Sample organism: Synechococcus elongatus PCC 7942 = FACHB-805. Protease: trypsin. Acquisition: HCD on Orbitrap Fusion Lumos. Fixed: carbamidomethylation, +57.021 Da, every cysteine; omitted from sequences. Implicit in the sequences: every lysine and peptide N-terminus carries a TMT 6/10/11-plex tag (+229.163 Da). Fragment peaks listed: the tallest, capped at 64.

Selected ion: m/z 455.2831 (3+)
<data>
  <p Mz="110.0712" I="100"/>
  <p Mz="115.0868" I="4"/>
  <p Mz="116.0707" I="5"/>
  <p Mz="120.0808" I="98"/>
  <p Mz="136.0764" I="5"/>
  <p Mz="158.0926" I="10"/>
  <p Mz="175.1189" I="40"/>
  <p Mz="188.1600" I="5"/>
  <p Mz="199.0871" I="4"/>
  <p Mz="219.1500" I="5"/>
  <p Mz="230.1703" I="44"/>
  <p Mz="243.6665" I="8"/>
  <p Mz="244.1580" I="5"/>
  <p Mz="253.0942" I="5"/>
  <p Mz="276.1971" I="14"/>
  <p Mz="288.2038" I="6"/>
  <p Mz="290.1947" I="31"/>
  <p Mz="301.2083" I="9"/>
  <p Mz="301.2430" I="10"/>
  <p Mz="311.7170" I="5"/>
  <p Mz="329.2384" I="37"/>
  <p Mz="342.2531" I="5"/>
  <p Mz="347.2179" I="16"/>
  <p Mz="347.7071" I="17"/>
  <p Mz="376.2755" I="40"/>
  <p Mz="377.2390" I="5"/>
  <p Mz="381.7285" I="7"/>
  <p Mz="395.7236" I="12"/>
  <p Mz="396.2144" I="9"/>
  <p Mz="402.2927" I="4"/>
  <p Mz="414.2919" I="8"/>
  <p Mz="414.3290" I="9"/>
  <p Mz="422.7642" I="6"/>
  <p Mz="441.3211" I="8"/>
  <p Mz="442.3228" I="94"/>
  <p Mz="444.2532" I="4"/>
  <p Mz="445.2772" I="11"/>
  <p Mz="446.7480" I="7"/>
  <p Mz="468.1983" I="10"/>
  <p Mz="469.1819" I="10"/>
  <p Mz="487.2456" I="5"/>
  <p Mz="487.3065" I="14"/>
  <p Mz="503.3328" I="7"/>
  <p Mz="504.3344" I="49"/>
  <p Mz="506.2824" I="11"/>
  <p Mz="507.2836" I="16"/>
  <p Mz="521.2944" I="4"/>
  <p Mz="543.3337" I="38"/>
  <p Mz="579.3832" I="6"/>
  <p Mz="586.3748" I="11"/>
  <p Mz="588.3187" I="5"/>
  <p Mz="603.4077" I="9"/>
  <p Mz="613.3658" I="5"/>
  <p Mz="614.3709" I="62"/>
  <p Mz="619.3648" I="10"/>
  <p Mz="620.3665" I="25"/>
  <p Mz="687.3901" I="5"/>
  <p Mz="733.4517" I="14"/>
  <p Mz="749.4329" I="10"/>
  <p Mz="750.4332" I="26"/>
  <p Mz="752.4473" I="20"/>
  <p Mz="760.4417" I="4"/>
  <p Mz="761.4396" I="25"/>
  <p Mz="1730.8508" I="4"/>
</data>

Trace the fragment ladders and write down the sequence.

Given a precursor m/z of 455.2831 and a charge of 3+, the neutral mass equals 1362.827 Da.

Here is the y series, read from the C-terminus and starting from water plus a proton (19.018):
y1 376.2755: +357.2577 = K(+229.16)
y2 504.3344: +128.0589 = Q
y3 603.4077: +99.0733 = V
The gap from the last y ion to the whole peptide (MH+) is 760.43, which corresponds to unidentified residues

From the N-terminus, the b series, with one proton (1.007) as its origin:
b1 301.2083: +300.2010 = A with the terminal +229.16
b2 414.2919: +113.0836 = L/I
b3 543.3337: +129.0418 = E
b4 614.3709: +71.0372 = A
b5 761.4396: +147.0687 = F
What remains between the final b ion and the whole peptide (MH+, less water)? 584.38 = unidentified residues

For the matched peptide, AIEAFVQK, the calculated mass is 1362.828 Da. The mass differences alone cannot distinguish L from I.

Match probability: 99%
Interpreted peaks:
* 120.0808 = immonium F
* 230.1703 = intact tag
* 244.1580 = y2-NH3 2+
* 301.2083 = b1
* 376.2755 = y1
* 414.2919 = b2
* 487.3065 = y2-NH3
* 504.3344 = y2
* 543.3337 = b3
* 586.3748 = y3-NH3
* 603.4077 = y3
* 614.3709 = b4
* 733.4517 = y4-NH3
* 761.4396 = b5